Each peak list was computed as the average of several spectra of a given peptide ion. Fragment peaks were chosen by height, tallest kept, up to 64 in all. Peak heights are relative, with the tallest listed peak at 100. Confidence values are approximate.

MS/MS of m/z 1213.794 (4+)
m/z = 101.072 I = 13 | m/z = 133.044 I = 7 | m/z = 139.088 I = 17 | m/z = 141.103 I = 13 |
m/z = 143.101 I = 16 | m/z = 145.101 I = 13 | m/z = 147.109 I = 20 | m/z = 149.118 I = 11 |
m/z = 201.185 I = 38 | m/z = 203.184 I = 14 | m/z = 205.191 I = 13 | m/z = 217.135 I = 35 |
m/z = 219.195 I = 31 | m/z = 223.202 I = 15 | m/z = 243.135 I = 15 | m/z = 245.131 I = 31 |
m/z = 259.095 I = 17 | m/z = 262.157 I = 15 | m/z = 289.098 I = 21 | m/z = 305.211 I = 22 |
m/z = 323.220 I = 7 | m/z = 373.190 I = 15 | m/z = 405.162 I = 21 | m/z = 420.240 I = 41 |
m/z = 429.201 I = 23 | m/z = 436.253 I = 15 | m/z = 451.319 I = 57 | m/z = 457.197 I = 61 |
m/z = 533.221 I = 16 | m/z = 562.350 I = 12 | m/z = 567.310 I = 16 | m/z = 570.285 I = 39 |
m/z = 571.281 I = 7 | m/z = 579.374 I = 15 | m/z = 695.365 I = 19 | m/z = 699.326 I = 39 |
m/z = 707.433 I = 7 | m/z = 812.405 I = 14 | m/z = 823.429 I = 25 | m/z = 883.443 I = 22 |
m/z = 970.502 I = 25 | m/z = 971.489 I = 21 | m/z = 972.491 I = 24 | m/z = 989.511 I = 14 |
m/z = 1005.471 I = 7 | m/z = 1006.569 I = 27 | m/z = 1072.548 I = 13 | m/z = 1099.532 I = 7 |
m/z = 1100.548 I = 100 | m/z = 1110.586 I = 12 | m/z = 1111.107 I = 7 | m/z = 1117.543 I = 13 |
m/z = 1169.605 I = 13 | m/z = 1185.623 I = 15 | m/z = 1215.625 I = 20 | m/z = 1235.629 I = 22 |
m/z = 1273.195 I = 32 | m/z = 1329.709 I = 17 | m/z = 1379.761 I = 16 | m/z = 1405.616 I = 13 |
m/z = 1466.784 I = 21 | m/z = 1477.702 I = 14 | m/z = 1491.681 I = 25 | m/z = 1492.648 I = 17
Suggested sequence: (itraq8)-N(deam)FQQFFGDDSPFC(cam)QEGSPFQSSPFC(cam)QGGQGGN(deam)GGGQQQK(itraq8)
Confidence: 90%
Modifications: an iTRAQ 8-plex tag on the N-terminus, deamidation on N1, carbamidomethylation on C13, carbamidomethylation on C25, deamidation on N32 and an iTRAQ 8-plex tag on K39
Formula: C195[13C]14H299N57[15N]2O71S2
Matched intensity: 44%
Bond coverage: 14 of 38
Organism: Escherichia coli
Order taken from the database: G7-S10, P11-S22, P23-Q26, G27-Q29, G30-N32, G33-Q36
Peak assignments:
1100.548  b6-17
451.319  y1
420.240  b1
1006.569  y7
1491.681  b10
823.429  b4
970.502  b5
972.491  b5 2nd isotope
305.211  tag ion
1235.629  y10
405.162  int(PFC(cam))
971.489  b5 isotope
695.365  b3
567.310  b2
533.221  int(PFC(cam)Q)
579.374  y2
373.190  int(PFQ)
1477.702  y13
989.511  y7-17
101.072  Imm-Q
1117.543  b6
562.350  y2-17
133.044  Imm-C(cam)
1099.532  b6-18
1005.471  y17^2
707.433  y3

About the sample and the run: Species sampled: Escherichia coli. Ions fragmented via HCD.